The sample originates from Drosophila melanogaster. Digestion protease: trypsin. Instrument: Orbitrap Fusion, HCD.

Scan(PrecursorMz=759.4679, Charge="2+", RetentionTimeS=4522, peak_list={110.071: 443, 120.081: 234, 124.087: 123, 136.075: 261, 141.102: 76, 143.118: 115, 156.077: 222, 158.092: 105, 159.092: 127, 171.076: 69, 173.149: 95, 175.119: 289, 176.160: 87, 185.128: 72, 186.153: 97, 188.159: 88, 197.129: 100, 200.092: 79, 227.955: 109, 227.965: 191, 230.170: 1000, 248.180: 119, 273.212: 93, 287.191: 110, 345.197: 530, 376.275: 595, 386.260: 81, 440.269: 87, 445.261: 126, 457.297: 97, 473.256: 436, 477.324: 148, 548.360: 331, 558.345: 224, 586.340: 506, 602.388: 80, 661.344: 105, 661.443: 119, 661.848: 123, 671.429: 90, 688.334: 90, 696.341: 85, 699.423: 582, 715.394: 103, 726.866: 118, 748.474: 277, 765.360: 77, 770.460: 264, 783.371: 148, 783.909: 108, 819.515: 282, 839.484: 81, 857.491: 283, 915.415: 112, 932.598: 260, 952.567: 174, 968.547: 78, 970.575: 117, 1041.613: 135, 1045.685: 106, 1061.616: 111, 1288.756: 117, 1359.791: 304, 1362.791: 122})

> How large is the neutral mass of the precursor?
1516.921 Da, i.e. (m/z − 1.00728) × 2.

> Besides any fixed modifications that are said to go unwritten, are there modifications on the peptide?
Yes. Modification(s): a TMT 6/10/11-plex tag on the N-terminus and a TMT 6/10/11-plex tag on K10.

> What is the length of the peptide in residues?
10 residues in total.

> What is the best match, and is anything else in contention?
[+229.1629]-DQLLASLATK[+229.1629] - secure, 99%

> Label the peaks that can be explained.
mz,ion
185.128,LA internal
230.170,tag ion
345.197,b1
376.275,y1
445.261,a2
473.256,b2
477.324,y2
548.360,y3
558.345,a3
586.340,b3
661.443,y4
671.429,a4
699.423,b4
748.474,y5
770.460,b5
819.515,y6
839.484,b6-H2O
857.491,b6
932.598,y7
952.567,b7-H2O
970.575,b7
1041.613,b8
1045.685,y8

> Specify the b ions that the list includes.
b1, b2, b3, b4, b5, b6, b7 and b8.

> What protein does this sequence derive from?
RE02581p (Nrd1, Q5U158), residues 252 to 261.

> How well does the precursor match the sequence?
With a calculated m/z of 759.4688, the error comes to -1.2 ppm.

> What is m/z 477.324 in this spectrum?
The peak at m/z 477.324 belongs to y2, i.e. the last 2 residues (TK), charge 1+.